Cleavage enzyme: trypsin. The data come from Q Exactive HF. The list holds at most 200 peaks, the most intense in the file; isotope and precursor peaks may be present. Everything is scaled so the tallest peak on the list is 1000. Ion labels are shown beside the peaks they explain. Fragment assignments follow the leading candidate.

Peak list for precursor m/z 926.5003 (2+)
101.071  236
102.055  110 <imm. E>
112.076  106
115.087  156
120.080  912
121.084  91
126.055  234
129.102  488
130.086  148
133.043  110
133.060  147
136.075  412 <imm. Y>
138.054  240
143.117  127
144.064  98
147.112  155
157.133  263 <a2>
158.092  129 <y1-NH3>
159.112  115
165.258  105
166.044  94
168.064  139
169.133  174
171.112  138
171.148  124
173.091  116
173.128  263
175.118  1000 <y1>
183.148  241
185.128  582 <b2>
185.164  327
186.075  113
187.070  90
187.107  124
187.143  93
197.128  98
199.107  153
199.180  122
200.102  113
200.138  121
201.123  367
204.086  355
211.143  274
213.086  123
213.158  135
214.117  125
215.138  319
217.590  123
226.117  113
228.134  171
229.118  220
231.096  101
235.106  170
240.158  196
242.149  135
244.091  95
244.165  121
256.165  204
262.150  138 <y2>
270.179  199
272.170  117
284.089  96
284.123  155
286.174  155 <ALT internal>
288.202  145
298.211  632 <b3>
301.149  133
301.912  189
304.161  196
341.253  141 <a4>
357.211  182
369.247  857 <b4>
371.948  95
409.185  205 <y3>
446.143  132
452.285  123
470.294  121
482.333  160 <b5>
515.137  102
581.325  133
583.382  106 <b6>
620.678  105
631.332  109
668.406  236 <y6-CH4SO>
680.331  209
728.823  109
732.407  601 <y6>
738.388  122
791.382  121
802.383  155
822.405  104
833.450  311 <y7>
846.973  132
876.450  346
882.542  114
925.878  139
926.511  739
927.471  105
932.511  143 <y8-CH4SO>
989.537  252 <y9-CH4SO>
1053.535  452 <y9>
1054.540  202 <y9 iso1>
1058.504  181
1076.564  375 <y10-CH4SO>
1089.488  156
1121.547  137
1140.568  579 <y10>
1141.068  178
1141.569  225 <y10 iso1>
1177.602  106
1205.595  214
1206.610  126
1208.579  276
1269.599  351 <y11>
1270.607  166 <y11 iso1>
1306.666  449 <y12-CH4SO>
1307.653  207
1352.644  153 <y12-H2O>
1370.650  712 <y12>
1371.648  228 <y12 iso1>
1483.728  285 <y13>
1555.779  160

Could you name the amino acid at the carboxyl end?
That is arginine (R).

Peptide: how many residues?
Number of residues: 17.

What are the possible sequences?
AIIALTESGYTPLIM[Oxidation]SR
Est. probability: 0.99

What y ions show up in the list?
y1, y2, y3, y6, y7, y9, y10, y11, y12 and y13.

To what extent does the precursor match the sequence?
The theoretical value, m/z 926.4979, yields a relative error of +2.6 ppm.

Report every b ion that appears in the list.
b2, b3, b4, b5 and b6.